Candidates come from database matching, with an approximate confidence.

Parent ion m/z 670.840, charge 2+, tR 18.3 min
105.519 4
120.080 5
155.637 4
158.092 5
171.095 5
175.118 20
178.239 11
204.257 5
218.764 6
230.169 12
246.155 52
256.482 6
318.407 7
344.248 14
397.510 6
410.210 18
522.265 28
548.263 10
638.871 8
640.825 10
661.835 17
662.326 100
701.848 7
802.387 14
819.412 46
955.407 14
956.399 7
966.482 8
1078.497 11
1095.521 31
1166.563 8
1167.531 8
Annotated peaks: 120.080 (imm(F)), 158.092 (y1-NH3), 175.118 (y1), 230.169 (cleaved tag), 246.155 (y2), 410.210 (b6^2+), 522.265 (y4), 548.263 (b8^2+), 661.835 (precursor-H2O^2+), 662.326 (precursor-NH3^2+), 802.387 (b6-NH3), 819.412 (b6), 955.407 (y9), 966.482 (b7), 1078.497 (b8-NH3), 1095.521 (b8), 1166.563 (b9)
Best hit: [TMT6plex]-RSGSSDFEAR
How sure: 0.98
Mods: a TMT 6/10/11-plex tag on the N-terminus
Formula: C52[13C]4H90N17[15N]O20
Calculated mass: 1339.6683 Da
Intensity explained: 79%
Bonds covered: 5 of 9
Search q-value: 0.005
Protein: Acyl-coenzyme A oxidase (ACOX3, A0ABI7Z2U2)
Protein positions: 538-547

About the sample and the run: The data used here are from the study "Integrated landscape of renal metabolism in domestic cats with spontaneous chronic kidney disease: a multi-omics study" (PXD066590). The sample was prepared from Felis catus. Sample details: material: kidney cortex. The proteins had been digested by trypsin. Run on Orbitrap Fusion Lumos.